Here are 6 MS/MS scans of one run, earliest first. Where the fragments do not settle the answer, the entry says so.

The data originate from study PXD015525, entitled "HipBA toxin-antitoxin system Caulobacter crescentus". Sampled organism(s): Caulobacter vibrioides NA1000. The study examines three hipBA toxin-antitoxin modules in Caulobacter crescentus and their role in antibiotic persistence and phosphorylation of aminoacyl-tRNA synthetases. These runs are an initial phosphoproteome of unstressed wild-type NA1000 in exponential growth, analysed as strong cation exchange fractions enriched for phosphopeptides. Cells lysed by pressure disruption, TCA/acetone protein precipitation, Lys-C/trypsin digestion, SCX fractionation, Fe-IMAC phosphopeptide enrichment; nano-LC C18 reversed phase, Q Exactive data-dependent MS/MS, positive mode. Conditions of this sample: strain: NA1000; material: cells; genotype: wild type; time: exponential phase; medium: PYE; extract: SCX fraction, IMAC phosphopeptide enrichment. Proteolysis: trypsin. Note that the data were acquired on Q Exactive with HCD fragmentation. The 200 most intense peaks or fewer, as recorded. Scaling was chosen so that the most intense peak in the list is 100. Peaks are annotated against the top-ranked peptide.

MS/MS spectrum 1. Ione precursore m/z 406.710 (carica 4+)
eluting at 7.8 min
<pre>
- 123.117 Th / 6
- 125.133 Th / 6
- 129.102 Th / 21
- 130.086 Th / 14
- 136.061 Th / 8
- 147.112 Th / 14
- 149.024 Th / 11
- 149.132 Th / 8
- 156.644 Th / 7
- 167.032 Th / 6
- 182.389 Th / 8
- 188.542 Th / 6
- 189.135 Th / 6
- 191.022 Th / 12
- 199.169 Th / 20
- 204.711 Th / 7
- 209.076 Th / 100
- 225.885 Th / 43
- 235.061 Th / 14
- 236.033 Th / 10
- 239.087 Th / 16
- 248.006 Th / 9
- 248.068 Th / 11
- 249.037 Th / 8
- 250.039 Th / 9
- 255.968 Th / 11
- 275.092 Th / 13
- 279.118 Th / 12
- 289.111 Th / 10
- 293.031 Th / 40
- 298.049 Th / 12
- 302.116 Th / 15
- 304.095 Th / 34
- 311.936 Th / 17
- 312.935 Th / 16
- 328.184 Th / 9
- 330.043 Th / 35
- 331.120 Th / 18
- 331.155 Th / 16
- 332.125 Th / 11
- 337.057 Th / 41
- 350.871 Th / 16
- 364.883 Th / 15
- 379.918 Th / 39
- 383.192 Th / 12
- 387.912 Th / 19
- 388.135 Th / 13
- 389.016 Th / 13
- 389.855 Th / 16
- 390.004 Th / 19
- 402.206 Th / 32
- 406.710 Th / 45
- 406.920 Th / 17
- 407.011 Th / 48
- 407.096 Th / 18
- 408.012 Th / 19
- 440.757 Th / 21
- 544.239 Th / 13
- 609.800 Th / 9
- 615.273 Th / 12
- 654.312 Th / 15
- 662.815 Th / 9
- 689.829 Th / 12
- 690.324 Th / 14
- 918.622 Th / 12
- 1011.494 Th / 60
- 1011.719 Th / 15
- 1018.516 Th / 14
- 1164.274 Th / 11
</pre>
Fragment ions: y1 +K at 147.11 | y8^2 at 440.76 | b4 at 544.24 | b5 +A at 615.27 | b11^2 at 654.31 | b12^2 +A at 689.83 | y1-18 at 129.10 | y1-17 at 130.09 | precursor-18^4 at 402.21 | precursor^4 at 406.71
Top candidate: EREEAEHRQAAAVK (prob. 0.85); alternatively none of these (prob. 0.15)
Molecular formula: C66H110N24O24
Intensity explained: 16%

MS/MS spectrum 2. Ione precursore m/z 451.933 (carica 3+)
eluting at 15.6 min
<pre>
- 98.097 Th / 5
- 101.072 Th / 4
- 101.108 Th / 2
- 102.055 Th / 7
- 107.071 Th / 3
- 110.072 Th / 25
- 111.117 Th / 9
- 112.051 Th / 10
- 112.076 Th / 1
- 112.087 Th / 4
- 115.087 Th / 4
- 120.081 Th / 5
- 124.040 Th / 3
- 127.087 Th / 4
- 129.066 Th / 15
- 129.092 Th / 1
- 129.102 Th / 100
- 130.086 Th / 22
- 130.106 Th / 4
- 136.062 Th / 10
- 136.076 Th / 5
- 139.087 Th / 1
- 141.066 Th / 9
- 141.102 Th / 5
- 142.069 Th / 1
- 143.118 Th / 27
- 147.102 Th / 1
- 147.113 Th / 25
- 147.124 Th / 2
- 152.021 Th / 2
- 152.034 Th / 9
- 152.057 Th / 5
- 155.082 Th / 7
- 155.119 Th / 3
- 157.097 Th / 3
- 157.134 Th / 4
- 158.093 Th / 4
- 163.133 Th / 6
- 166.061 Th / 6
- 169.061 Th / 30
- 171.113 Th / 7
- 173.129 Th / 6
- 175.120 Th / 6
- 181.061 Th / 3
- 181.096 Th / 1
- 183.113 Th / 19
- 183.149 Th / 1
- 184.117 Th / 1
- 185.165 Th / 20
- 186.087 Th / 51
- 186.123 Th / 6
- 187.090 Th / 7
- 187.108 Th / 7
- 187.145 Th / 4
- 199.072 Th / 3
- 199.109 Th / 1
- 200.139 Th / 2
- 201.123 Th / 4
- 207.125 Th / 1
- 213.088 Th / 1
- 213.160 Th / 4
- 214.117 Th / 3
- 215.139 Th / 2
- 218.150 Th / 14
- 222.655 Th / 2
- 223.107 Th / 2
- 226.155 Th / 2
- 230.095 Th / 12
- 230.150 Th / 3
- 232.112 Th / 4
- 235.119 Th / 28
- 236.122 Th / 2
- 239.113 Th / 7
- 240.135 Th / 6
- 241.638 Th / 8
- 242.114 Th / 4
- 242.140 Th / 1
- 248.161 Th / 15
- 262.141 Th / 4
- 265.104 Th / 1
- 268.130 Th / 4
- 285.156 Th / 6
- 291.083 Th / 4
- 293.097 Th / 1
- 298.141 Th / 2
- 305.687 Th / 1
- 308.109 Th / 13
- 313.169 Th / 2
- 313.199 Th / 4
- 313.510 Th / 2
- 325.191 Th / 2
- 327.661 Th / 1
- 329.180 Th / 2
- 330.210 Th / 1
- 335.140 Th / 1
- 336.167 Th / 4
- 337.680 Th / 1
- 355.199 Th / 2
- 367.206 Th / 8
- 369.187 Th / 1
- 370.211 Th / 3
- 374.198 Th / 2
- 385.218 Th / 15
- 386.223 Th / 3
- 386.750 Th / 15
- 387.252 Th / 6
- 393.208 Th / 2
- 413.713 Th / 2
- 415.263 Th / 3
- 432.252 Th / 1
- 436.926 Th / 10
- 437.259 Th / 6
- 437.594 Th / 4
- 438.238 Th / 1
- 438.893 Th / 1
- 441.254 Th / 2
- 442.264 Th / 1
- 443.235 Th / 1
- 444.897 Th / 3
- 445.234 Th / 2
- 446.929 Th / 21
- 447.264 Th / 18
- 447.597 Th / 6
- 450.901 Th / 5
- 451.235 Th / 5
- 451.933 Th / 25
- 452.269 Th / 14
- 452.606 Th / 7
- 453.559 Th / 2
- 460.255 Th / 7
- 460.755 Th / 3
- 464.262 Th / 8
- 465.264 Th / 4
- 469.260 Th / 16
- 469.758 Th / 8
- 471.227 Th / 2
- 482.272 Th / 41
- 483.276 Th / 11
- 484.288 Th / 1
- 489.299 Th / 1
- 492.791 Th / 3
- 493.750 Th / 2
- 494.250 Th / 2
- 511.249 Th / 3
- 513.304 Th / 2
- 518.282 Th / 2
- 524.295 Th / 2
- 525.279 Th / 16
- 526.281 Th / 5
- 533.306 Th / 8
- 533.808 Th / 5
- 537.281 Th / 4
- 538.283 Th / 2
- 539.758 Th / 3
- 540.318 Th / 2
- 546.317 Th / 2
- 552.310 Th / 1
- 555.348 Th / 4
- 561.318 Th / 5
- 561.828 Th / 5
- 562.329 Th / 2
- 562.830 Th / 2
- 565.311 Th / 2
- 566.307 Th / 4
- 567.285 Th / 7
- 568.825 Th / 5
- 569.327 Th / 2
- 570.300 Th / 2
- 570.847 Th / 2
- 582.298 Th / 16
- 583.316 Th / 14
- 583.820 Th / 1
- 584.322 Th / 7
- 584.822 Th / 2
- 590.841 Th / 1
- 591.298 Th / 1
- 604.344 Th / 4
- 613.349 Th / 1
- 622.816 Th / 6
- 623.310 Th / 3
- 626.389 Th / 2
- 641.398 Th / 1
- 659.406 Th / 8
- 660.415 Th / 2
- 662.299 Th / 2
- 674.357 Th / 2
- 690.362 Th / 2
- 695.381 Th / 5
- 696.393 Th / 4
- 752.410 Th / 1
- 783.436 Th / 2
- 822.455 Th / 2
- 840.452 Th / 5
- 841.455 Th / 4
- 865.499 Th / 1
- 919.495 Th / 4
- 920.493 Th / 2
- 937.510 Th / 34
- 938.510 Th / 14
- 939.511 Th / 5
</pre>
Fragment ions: no assignments
Top candidate: no peptide assigned

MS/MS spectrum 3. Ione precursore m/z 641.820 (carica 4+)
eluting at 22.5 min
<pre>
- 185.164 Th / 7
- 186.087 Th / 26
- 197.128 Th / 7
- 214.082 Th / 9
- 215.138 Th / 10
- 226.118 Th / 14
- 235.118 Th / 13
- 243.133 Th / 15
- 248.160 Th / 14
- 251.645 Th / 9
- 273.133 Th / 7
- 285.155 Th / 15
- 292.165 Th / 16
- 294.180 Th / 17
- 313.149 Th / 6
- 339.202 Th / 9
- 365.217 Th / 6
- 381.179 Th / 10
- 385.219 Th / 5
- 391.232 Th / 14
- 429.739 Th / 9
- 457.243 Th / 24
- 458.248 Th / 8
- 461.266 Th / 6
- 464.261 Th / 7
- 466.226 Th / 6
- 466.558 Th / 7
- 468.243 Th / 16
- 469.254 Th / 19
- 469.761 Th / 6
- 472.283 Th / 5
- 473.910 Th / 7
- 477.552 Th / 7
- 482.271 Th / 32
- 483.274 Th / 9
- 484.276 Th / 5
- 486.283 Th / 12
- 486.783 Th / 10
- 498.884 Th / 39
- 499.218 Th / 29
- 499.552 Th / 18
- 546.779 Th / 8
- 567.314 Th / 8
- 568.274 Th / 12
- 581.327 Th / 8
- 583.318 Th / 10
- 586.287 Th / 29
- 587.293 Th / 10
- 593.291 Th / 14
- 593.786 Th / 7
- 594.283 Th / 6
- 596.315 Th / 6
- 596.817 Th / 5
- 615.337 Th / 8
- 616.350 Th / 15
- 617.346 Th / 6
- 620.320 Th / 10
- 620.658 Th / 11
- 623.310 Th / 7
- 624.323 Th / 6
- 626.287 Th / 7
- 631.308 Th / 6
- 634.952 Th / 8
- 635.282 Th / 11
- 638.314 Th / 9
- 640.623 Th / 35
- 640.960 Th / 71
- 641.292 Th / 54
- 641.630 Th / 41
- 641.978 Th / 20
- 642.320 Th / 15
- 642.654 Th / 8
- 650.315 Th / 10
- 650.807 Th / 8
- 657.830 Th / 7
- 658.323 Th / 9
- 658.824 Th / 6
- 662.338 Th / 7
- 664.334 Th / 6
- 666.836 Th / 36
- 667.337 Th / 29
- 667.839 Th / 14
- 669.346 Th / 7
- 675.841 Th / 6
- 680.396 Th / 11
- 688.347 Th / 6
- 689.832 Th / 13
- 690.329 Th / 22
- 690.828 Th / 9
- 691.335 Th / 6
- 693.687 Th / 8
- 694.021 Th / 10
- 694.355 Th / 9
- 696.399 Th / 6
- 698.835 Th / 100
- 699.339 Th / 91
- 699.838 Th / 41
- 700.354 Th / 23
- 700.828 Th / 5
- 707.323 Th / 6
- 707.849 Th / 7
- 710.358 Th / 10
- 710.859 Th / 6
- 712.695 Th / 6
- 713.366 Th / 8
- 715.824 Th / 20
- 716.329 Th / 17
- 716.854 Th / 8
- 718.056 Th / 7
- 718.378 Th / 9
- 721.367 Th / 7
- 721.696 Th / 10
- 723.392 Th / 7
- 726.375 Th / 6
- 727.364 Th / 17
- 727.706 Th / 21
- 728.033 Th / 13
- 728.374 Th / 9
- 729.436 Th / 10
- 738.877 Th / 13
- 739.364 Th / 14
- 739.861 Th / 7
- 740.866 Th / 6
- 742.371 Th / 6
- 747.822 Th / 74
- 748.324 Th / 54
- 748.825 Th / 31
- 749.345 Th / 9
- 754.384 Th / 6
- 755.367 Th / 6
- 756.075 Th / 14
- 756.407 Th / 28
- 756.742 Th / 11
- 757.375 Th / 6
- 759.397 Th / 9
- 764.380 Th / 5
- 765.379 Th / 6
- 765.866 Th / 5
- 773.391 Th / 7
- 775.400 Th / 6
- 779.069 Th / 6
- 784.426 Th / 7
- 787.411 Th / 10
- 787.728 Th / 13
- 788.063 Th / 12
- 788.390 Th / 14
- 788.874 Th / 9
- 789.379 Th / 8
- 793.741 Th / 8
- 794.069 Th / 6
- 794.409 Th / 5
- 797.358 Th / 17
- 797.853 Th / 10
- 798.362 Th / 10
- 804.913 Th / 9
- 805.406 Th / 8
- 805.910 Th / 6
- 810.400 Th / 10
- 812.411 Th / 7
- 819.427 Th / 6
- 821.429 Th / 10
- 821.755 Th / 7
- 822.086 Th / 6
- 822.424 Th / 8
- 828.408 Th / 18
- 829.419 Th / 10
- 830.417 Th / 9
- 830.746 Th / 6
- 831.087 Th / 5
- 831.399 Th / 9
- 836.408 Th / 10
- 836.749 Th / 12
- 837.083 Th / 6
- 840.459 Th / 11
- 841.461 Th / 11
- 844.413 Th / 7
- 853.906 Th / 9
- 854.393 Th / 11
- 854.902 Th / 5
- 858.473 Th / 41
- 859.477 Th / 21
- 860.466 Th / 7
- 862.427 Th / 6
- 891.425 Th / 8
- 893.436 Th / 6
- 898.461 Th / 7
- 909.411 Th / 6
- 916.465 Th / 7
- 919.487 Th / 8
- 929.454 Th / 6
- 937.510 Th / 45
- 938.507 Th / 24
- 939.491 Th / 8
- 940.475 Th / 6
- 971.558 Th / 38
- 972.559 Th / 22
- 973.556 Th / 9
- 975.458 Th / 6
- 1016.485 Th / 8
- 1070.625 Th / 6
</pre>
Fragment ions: y3 +SM(+15.99)K at 381.18 | y6 +RLH at 787.41 | y7 +E at 916.47 | y12^2 at 747.82 | y12^3 at 498.88 | y13^2 +V at 797.36 | y14^2 +I at 853.91 | y16^3 +LE at 650.32 | b2 +YK at 292.17 | b3 +V at 391.23 | b5 +PQ at 616.35 | b6 +L at 729.44 | b6^2 at 365.22 | b7 +E at 858.47 | b7^2 at 429.74 | b8 +I at 971.56 | b8^2 at 486.28 | b9 +V at 1070.63 | y7-18 at 898.46 | y10-98^2 at 593.29 | y12-98^2 at 698.84 | y12-64^2 at 715.82 | y14-98^2 at 804.91 | y15-18^2 at 909.41 | b7-18 at 840.46 | PQL internal at 339.20 | PQLE internal at 468.24 | QLEI internal at 484.28 | PQLEI internal at 581.33 | PQLEIV internal at 680.40 | b8^2 iso1 at 486.78 | y12^3 iso1 at 499.22 | y12^3 iso2 at 499.55 | y12-98^2 iso1 at 699.34 | y12-98^2 iso2 at 699.84 | y12-64^2 iso1 at 716.33 | y12^2 iso1 at 748.32 | y12^2 iso2 at 748.83 | y13^2 iso1 at 797.85 | y13^2 iso2 at 798.36 | b7-18 iso1 at 841.46 | b7 iso1 at 859.48 | b8 iso1 at 972.56 | b8 iso2 at 973.56
Top candidate: YKVPQLEIVPNS(+79.97)AEERLHSM(+15.99)K (prob. 0.95); alternatively YKVPQLEIVPNSAEERLHS(+79.97)M(+15.99)K (prob. 0.05)
Molecular formula: C109H179N30O37PS
Intensity explained: 35%

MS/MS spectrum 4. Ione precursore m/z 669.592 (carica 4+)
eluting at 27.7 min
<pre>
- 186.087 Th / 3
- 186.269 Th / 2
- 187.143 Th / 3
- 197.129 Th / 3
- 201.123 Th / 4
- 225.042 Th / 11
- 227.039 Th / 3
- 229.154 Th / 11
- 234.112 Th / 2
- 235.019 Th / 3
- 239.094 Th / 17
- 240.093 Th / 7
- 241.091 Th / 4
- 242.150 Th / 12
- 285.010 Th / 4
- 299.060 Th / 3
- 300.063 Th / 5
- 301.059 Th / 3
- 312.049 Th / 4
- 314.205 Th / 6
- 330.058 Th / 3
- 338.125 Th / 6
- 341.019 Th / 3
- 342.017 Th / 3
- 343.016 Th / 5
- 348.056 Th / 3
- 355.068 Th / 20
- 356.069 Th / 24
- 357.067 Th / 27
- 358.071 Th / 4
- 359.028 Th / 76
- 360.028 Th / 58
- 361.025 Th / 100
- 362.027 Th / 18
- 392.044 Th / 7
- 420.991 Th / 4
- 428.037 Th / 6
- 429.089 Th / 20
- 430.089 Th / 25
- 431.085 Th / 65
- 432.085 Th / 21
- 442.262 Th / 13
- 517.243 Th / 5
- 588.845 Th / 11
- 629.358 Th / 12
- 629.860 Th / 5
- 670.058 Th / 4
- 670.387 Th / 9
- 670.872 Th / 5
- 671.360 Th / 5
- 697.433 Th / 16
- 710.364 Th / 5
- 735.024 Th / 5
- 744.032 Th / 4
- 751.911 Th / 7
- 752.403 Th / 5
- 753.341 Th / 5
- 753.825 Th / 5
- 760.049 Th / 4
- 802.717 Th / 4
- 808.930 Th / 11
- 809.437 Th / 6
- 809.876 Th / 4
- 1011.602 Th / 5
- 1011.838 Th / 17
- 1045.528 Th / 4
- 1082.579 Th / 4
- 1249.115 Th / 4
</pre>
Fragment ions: y6 at 697.43 | y10^2 at 588.85 | y12^2 +YY at 751.91 | y13^2 +N at 808.93 | b5 at 517.24 | b7-64 at 710.36 | y13^2 iso1 at 809.44
Top candidate: ALM(+15.99)NAWADGLNYYLQTHPTVKPR (prob. 0.60); alternatively none of these (prob. 0.40)

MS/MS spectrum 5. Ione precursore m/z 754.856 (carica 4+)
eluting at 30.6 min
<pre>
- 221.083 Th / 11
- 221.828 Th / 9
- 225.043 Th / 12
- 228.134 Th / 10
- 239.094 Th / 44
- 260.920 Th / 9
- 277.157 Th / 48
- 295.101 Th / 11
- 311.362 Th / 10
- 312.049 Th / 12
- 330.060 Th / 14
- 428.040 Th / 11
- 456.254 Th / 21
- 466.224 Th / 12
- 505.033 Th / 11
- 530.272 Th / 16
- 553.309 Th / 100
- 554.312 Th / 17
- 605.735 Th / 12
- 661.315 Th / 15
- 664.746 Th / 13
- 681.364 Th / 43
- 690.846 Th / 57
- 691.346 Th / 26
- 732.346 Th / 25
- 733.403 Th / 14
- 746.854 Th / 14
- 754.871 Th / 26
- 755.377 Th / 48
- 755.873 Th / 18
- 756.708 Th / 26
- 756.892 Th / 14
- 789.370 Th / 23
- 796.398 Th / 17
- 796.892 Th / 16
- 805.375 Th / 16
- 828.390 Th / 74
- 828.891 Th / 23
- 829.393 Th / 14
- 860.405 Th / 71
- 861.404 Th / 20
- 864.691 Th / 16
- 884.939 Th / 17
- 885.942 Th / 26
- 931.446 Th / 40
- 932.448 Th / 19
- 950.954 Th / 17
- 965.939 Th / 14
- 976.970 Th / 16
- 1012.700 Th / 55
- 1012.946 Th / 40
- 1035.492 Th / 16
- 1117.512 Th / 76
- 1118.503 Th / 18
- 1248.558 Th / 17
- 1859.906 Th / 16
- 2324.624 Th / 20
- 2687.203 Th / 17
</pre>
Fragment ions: y4 at 456.25 | y5 +P at 553.31 | y5^2 at 277.16 | y7 +GA at 681.36 | y13^2 at 690.85 | y15^2 +M(+15.99)Q at 828.39 | y16^2 +L at 884.94 | b5 at 530.27 | b6 +M at 661.32 | b7 +A at 732.35 | b8 +G at 789.37 | b9 +A at 860.41 | b10 +A at 931.45 | b10^2 at 466.22 | b12 +AD at 1117.51 | b13 +M at 1248.56 | y15-64^2 at 796.40 | y5 iso1 at 554.31 | y13^2 iso1 at 691.35 | y15-64^2 iso1 at 796.89 | y15^2 iso1 at 828.89 | y15^2 iso2 at 829.39 | b9 iso1 at 861.40 | b10 iso1 at 932.45
Top candidate: (-17.03)-QPIHAMAGAAADMLM(+15.99)QGVEREEGAPPPSR (prob. 0.90)
Molecular formula: C126H202N38O42S3
Intensity explained: 56%

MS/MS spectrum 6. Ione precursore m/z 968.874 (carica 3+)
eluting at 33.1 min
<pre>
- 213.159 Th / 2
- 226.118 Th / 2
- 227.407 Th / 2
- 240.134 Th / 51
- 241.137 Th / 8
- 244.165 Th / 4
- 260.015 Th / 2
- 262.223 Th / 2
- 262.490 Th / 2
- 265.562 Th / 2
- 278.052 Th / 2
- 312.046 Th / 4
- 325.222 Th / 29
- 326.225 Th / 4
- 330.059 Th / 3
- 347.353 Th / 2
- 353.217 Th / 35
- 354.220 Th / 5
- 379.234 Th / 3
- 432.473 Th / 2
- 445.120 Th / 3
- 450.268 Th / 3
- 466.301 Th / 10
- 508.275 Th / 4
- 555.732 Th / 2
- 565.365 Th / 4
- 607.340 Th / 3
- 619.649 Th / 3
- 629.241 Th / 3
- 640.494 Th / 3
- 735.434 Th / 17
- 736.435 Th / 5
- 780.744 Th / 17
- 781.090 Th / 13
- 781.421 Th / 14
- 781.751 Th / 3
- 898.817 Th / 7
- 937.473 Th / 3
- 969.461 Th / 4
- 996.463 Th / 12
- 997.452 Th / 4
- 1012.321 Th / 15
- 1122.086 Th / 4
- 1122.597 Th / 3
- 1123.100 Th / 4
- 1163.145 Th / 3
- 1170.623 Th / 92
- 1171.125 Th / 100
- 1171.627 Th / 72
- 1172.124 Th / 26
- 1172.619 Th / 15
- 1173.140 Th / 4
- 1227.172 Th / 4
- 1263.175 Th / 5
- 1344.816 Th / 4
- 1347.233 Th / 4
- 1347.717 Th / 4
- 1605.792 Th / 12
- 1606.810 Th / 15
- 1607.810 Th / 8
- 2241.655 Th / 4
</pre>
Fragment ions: y8 at 996.46 | y14 at 1605.79 | y20^2 at 1122.09 | y21^2 +P at 1170.62 | y22^2 +L at 1227.17 | b2 +IV at 213.16 | b6 at 565.37 | PAA internal at 240.13 | VKP internal at 325.22 | PAAL internal at 353.22 | ALPP internal at 379.23 | PAALP internal at 450.27 | PPLAE internal at 508.28 | PPLAEV internal at 607.34 | PAA internal iso1 at 241.14 | VKP internal iso1 at 326.23 | PAAL internal iso1 at 354.22 | y20^2 iso1 at 1122.60 | y20^2 iso2 at 1123.10 | y21^2 iso1 at 1171.13 | y21^2 iso2 at 1171.63 | y21^2 iso3 at 1172.12
Top candidate: IVPAALPPLAEVKPQLTAVWFGQEMAK (prob. 0.60); alternatively none of these (prob. 0.40)